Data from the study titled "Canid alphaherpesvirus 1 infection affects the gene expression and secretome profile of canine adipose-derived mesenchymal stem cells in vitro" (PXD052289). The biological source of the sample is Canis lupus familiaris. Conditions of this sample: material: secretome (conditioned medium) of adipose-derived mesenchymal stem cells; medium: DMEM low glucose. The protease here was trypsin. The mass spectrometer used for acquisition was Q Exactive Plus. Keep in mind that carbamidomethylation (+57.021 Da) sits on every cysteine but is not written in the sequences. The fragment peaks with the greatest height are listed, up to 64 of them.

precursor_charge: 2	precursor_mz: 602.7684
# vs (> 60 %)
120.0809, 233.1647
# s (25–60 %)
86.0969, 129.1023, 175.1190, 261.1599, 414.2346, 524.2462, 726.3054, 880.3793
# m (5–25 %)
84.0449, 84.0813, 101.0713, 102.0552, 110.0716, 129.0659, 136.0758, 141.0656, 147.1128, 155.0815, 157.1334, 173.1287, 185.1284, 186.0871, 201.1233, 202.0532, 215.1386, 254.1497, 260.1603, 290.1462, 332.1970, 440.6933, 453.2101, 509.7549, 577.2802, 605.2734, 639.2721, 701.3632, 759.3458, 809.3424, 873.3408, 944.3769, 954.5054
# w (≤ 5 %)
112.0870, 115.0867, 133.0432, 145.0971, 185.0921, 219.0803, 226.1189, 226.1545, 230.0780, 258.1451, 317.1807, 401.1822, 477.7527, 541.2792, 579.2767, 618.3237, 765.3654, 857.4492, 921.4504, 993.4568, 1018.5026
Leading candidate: FLAM(+15.99)SDAYDR (prob. 99%)
Mods: oxidation on M4; Explained intensity: 58%; Bonds covered: 8 of 9; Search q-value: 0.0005; Neutral mass: 1203.522 Da; Order not shown by the fragments: F1-L2
What each peak is: 120.08 imm. F, 233.16 a2, 86.10 imm. L/I, 880.38 y8-CH4SO, 175.12 y1, 261.16 b2, 524.25 y4, 726.31 y6, 809.34 y7-CH4SO, 944.38 y8, 157.13 int(LA-CO), 639.27 y5, 332.20 b3, 136.08 imm. Y, 873.34 y7, 185.13 int(LA), 453.21 y3, 290.15 y2, 219.08 int(AM(+15.99)), 112.09 imm. R-NH3, 993.46 y9-CH4SO